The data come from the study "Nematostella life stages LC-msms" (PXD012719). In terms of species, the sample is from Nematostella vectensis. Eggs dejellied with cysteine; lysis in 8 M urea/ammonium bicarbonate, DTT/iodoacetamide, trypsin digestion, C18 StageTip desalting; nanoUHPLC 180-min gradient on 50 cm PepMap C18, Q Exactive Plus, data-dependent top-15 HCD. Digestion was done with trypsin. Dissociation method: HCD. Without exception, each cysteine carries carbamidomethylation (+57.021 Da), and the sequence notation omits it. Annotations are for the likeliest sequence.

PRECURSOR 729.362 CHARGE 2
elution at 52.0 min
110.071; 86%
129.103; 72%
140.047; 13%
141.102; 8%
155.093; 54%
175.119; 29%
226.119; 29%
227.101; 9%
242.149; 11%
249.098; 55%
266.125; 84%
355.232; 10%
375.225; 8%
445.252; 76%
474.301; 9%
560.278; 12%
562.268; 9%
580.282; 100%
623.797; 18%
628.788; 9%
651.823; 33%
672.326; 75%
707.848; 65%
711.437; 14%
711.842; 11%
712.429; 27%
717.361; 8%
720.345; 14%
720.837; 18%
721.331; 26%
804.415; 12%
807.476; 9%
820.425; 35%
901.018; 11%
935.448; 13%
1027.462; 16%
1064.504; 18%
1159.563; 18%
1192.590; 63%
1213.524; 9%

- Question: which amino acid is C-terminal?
  R, arginine.

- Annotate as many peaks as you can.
  175.119 (y1); 445.252 (y4); 560.278 (y5); 820.425 (y7); 935.448 (y8); 1064.504 (y9); 1192.590 (y10); 266.125 (b2); 651.823 (y11-H2O 2+); 249.098 (b2-NH3); 720.345 (p-H2O 2+); 720.837 (p-NH3 2+); 110.071 (imm H)

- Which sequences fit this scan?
  HQKEDFLDVGNR
Est. probability: 99%

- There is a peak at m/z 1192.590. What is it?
  Assignment for m/z 1192.590: y10, i.e. the last 10 residues (KEDFLDVGNR), charge 1+.

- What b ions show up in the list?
  b2.

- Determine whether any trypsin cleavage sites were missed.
  The missed-cleavage count is 1, with no cut after K3.

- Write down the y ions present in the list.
  y1, y4, y5, y7, y8, y9 and y10.